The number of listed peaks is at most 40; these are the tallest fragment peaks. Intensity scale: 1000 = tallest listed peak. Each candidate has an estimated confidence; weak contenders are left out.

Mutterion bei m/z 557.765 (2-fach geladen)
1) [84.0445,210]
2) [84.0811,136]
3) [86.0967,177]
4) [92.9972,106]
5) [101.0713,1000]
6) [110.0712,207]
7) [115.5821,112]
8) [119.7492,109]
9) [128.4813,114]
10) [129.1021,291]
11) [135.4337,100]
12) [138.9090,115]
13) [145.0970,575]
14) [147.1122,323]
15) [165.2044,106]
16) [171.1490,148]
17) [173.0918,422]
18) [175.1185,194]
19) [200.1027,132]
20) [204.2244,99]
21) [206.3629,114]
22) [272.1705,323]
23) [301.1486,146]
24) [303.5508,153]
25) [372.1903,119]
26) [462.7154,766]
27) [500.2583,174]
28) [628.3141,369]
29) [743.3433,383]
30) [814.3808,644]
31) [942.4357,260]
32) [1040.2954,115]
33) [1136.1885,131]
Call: TAQADQNNPR
Confidence in the match: very high, 99%
Modifications: none; Matched intensity: 68%; Source protein: Large ribosomal subunit protein mL65 (MRPS30, P82924); Protein's organism: Bos taurus
Peaks accounted for: 175.1185 = y1+, 272.1705 = y2+, 500.2583 = y4+, 628.3141 = y5+, 743.3433 = y6+, 814.3808 = y7+, 942.4357 = y8+, 173.0918 = b2+, 301.1486 = b3+, 372.1903 = b4+, 462.7154 = y8-H2O++, 145.0970 = a2+, 200.1027 = int(AQ), 84.0445 = immonium Q-NH3, 101.0713 = immonium Q

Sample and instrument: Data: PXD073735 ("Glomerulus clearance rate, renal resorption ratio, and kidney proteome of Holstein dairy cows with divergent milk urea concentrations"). Sampled organism(s): Bos taurus. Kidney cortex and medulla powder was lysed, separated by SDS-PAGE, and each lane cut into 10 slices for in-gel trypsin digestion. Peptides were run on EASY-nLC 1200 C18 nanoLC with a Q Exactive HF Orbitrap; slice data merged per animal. Sample details: strain: German Holstein; material: kidney cortex and medulla; medium: total mixed ration, 15% crude protein. The sample was digested using trypsin. Mass spectrometer used: Q Exactive HF.